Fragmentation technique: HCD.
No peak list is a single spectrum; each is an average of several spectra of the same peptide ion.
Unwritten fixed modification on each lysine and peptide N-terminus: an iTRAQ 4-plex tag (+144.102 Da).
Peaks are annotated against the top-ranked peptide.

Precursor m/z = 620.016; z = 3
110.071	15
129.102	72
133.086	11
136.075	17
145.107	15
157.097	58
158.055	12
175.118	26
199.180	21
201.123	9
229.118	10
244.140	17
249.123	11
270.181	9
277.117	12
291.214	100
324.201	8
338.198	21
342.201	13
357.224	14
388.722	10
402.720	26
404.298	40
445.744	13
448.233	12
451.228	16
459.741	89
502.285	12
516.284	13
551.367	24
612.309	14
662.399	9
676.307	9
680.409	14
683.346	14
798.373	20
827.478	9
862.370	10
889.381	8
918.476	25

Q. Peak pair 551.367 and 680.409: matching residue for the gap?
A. Measured gap 129.042 versus residue mass 129.043: a match to glutamate (E).

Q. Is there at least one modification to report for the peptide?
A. No.

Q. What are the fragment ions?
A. 291.214 = y1 | 459.741 = b5 2+ | 404.298 = y2 | 402.720 = b4 2+ | 918.476 = b5 | 551.367 = y3 | 338.198 = b3 2+ | 451.228 = b5-NH3 2+ | 145.107 = intact tag | 680.409 = y4 | 516.284 = b6 2+ | 277.117 = int FE | 249.123 = int FE-CO | 827.478 = y5 | 662.399 = y4-H2O

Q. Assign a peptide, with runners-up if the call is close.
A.
1. KEEENLFEFLK [0.99]

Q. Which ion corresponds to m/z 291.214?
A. The peak at m/z 291.214 comes from y1, that is, the last residue (K), charge 1+.

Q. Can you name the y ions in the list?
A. y1, y2, y3, y4 and y5.

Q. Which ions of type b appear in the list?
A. b3, b4, b5 and b6.